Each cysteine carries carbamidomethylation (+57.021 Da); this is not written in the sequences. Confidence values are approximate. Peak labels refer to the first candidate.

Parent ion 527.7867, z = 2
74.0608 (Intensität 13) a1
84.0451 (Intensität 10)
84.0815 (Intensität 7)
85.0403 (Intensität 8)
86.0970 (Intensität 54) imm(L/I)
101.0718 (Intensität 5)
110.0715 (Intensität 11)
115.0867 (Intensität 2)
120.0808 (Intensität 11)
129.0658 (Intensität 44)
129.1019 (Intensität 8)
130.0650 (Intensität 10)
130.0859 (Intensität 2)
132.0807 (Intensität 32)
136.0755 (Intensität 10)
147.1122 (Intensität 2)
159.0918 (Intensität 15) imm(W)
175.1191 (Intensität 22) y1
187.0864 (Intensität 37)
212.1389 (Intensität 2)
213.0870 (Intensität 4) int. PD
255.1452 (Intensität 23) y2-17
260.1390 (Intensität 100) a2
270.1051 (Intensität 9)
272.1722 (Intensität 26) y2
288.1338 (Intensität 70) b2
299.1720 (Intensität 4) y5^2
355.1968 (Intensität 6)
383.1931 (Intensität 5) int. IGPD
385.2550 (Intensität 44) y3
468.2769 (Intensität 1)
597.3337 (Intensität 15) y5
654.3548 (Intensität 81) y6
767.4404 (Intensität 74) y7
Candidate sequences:
* TWIGPDIPR, probability 99%
PTMs: none
Theoretical neutral mass: 1053.5607 Da
Error: -1.8 ppm
Explained intensity: 72%
Backbone bonds with an ion: 6 of 8
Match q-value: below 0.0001
Measured neutral mass: 1053.559 Da
Residues whose order the peaks leave open: T1-W2, P5-D6

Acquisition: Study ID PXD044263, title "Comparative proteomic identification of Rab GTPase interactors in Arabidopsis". The sample under study is from Arabidopsis thaliana. The sample: strain: Col-0; material: roots; treatment: naphthyl acetic acid; dose: 5 µM; time: 3 days after treatment (17 days growth); medium: 0.3x Murashige and Skoog, 1% sucrose, liquid; extract: anti-GFP co-immunoprecipitation of crosslinked microsomes. Protease: trypsin. Instrument for these spectra: Q Exactive.